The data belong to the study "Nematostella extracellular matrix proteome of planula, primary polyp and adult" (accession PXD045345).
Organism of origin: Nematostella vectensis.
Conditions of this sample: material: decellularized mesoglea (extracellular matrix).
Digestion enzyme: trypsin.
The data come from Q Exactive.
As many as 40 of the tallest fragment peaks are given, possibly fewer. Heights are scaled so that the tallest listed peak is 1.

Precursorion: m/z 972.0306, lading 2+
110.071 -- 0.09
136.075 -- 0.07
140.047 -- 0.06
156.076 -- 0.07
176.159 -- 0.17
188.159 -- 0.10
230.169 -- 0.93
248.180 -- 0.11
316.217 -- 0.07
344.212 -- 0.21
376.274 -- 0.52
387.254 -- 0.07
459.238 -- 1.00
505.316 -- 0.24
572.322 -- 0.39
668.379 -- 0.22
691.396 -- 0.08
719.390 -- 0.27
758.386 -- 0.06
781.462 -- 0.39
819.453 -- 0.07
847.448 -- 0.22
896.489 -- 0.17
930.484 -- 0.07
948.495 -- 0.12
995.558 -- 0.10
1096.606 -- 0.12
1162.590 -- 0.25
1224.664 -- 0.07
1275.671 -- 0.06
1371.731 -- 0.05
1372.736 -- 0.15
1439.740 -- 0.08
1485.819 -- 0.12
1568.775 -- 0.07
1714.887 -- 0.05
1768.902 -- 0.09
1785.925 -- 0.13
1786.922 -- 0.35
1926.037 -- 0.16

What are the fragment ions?
459.238,b2
230.169,intact tag
376.274,y1
781.462,y4
572.322,b3
719.390,b4
1162.590,b8
505.316,y2
668.379,y3
847.448,b5
344.212,b1
896.489,y5
948.495,b6
1096.606,y7
995.558,y6
691.396,a4
136.075,Imm-Y
930.484,b6-18
1224.664,y8
316.217,a1
819.453,a5
1275.671,b9
1371.731,y9

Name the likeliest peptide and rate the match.
[TMT6plex]-NDLFQTVDLYEK[TMT6plex] 0.99

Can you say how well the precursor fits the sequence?
Error +0.7 ppm vs. calculated m/z 972.0299.

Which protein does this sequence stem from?
Calponin-homology (CH) domain-containing protein (NEMVEDRAFT_v1g88915, A7RPB8), residues 104 to 115.